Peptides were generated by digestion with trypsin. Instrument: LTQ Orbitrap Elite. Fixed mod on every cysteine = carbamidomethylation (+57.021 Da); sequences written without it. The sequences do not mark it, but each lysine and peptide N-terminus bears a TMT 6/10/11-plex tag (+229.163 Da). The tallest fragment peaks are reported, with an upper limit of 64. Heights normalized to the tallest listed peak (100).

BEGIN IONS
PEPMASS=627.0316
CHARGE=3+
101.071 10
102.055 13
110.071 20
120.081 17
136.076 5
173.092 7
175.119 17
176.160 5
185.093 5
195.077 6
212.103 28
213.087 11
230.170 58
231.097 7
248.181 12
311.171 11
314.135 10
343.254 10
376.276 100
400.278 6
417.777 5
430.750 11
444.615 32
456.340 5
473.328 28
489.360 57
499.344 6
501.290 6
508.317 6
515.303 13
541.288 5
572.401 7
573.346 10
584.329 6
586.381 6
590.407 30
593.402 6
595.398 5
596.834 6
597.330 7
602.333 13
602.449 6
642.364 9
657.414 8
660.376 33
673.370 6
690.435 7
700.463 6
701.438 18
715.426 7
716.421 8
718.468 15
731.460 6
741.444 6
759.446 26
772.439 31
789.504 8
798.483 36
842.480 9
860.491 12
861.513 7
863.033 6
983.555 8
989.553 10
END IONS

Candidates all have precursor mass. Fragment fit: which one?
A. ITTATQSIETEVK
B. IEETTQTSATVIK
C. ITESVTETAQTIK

Best fit: C

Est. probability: 99%
Matched peaks:
immonium Q	101.071
immonium E	102.055
int(TA)	173.092
int(TE-H2O)	213.087
cleaved tag	230.170
int(TE)	231.097
b1	343.254
y1	376.276
y2	489.360
y7-H2O 2+	501.290
y3-H2O	572.401
b3	573.346
y3	590.407
b4-H2O	642.364
b4	660.376
y4-NH3	701.438
y4	718.468
b5	759.446
y5	789.504
b6-H2O	842.480
b6	860.491